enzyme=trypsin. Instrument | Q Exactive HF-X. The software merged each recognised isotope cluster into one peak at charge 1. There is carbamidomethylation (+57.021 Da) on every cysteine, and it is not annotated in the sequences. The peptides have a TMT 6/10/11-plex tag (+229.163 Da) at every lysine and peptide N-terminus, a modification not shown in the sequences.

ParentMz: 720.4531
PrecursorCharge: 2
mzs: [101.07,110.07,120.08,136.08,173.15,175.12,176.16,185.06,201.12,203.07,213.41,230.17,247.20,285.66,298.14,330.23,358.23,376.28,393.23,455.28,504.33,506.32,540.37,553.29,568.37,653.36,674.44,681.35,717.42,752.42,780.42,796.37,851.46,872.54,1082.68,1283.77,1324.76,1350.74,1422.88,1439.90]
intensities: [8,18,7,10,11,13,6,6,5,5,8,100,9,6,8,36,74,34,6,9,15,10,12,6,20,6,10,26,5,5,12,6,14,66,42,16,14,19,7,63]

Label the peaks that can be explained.
y1 +K 376.28; y2 +Q 504.33; y4 +GL 674.44; y6 +PT 872.54; y8 +PL 1082.68; b1 +Q 358.23; b2 +P 455.28; b3 +L 568.37; a1 330.23; a3 540.37; p 1439.90; imm. Q 101.07; cleaved tag 230.17

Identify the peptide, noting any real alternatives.
QPLPTGLQK
Chance of being right: 99%
Close rivals: n/a

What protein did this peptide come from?
Vacuolar protein sorting-associated protein 33A (VPS33A, Q96AX1), residues 527 to 535.

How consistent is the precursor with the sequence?
From the calculated m/z, 720.4529, an error of +0.2 ppm follows.